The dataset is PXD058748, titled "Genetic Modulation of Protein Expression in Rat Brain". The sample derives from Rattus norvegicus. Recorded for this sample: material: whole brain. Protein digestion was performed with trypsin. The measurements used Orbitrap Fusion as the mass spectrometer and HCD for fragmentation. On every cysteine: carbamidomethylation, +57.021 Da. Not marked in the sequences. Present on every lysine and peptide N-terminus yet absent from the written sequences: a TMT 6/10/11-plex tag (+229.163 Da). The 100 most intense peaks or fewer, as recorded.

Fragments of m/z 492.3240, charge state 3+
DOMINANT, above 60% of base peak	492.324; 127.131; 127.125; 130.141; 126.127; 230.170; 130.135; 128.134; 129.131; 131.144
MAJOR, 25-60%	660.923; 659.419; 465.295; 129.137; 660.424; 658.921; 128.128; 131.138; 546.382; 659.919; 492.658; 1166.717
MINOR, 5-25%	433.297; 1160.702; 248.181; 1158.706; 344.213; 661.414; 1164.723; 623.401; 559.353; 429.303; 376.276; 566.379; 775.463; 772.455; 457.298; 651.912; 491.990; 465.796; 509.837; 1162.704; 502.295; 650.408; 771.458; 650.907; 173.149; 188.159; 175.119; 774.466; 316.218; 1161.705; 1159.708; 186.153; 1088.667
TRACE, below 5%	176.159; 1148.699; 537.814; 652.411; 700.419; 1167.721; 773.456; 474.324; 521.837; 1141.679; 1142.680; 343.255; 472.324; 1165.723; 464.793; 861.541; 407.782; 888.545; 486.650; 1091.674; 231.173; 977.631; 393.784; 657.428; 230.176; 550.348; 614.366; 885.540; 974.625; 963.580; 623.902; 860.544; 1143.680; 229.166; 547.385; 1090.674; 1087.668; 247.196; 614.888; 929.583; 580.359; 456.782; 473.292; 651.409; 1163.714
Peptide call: NLKDLGK (prob. 0.99)
Modifications: only the fixed ones
Mass error: +1.0 ppm
Neutral mass: 1473.950 Da
Residues whose order the peaks leave open: none
Fragment assignments:
  376.276 y(1)
  433.297 y(2)
  546.382 y(3)
  661.414 y(4)
  509.837 y(5)++
  566.379 y(6)++
  344.213 b(1)
  457.298 b(2)
  407.782 b(3)++
  929.583 b(4)
  465.295 b(4)++
  521.837 b(5)++
  550.348 b(6)++
  456.782 b(4)-NH3++
  316.218 a(1)
  429.303 a(2)
  486.650 precursor-NH3+++
  492.324 precursor+++
  230.170 intact tag
  126.127 reporter ion
  127.125 reporter ion
  127.131 reporter ion
  128.128 reporter ion
  128.134 reporter ion
  129.131 reporter ion
  129.137 reporter ion
  130.135 reporter ion
  130.141 reporter ion
  131.138 reporter ion
  131.144 reporter ion
  231.173 intact tag 13C
  465.796 b(4)++ 13C
  492.658 precursor+++ 13C
  547.385 y(3) 13C